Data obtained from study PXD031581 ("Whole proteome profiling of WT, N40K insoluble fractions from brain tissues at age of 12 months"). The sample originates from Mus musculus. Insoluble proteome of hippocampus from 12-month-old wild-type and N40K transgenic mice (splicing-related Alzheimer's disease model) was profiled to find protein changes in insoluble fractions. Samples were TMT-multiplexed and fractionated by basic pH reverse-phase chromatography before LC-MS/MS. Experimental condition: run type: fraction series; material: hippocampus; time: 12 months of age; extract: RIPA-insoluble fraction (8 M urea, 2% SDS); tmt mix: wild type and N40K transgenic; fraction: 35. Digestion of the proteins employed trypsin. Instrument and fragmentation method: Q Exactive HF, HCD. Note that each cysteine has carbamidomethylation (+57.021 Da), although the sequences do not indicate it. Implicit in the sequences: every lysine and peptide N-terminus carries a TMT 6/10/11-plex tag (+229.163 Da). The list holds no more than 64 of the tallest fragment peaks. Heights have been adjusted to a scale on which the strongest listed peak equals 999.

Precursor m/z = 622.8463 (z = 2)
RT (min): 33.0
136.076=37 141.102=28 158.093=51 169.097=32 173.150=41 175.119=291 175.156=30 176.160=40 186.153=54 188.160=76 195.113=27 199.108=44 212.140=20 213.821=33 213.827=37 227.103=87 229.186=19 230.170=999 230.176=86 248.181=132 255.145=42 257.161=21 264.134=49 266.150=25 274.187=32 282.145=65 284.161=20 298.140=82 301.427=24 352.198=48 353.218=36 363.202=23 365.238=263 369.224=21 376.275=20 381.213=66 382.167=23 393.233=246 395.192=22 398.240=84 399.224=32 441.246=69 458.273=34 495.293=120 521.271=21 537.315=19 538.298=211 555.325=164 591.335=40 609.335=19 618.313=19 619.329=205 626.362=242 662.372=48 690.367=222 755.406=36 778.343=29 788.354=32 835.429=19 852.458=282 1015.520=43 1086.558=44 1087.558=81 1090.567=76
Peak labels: 175.119 y1; 274.187 y2; 458.273 y4; 555.325 y5; 626.362 y6; 755.406 y7; 852.458 y8; 393.233 b1; 619.329 b3; 690.367 b4; 158.093 y1-NH3; 257.161 y2-NH3; 441.246 y4-NH3; 537.315 y5-H2O; 538.298 y5-NH3; 609.335 y6-NH3; 835.429 y8-NH3; 365.238 a1; 591.335 a3; 662.372 a4; 141.102 int. AP-CO; 169.097 int. AP; 195.113 int. PP; 199.108 int. PE-CO; 227.103 int. PE; 264.134 int. PPS-H2O; 266.150 int. APP; 282.145 int. PPS; 284.161 int. PSV; 298.140 int. PEA; 381.213 int. PPSV; 395.192 int. PEAP; 136.076 Imm-Y; 230.170 whole tag
Peptide call: YPEAPPSVR
How sure: very high
PTMs: only the fixed ones
Molecular formula: C54[13C]4H90N13[15N]O16
Precursor mass error: +1.3 ppm
Share of listed intensity explained: 75%
Bonds covered: 7 of 8
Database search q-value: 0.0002
Precursor neutral mass: 1243.678 Da
Order not shown by the fragments: P6-S7